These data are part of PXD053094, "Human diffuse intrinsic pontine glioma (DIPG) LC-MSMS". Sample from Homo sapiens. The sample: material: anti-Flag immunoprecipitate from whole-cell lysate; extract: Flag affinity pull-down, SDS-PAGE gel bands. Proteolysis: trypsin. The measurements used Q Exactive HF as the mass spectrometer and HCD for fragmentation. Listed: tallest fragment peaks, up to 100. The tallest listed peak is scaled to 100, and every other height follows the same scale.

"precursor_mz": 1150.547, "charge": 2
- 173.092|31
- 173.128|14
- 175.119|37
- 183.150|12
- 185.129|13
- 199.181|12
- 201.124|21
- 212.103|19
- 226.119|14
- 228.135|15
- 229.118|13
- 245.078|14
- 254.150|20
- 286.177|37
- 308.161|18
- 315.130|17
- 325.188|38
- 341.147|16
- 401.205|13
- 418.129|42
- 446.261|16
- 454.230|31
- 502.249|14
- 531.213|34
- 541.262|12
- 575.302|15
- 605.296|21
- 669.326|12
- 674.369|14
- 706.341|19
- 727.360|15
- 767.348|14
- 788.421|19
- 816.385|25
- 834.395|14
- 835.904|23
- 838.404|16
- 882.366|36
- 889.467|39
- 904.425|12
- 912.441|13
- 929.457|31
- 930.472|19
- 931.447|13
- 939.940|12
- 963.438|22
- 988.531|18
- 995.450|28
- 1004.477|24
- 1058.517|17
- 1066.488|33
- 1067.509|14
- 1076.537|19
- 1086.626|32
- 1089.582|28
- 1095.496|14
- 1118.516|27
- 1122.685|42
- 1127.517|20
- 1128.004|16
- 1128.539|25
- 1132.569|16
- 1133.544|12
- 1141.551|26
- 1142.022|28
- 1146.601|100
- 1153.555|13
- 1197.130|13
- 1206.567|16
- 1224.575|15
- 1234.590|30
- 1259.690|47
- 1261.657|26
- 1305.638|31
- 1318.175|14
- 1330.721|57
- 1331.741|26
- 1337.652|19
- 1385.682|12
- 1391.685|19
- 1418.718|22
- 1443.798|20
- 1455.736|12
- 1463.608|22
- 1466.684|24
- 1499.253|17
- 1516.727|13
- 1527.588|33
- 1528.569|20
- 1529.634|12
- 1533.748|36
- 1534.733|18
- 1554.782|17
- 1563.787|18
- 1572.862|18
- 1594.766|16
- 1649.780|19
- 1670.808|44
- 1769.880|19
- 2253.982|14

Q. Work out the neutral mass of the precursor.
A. Neutral mass = 2 × (m/z − 1.00728) = 2299.079 Da.

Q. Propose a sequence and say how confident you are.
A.
  [Acetyl]-MDELVHDLASALEQTSEQNK	99%

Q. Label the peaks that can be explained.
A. 401.205: int(SALE); 418.129: b3; 531.213: b4; 605.296: y5; 669.326: b12^2; 706.341: y6; 767.348: b6; 816.385: y7-18; 834.395: y7; 835.904: y15^2; 882.366: b7; 963.438: y8; 995.450: b8; 1058.517: y9-18; 1066.488: b9; 1076.537: y9; 1141.551: precursor-18^2; 1142.022: precursor-17^2; 1206.567: b11-18; 1224.575: b11; 1234.590: y11; 1305.638: y12; 1337.652: b12; 1418.718: y13; 1466.684: b13; 1516.727: y14-17; 1533.748: y14; 1594.766: b14; 1670.808: y15; 1769.880: y16

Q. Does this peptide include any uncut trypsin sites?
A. No site was missed.

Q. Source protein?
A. G patch domain-containing protein 2-like (GPATCH2L, Q9NWQ4), residues 1 to 20.

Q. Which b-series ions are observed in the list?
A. b3, b4, b6, b7, b8, b9, b11, b12, b13 and b14.

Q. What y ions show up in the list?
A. y5, y6, y7, y8, y9, y11, y12, y13, y14, y15 and y16.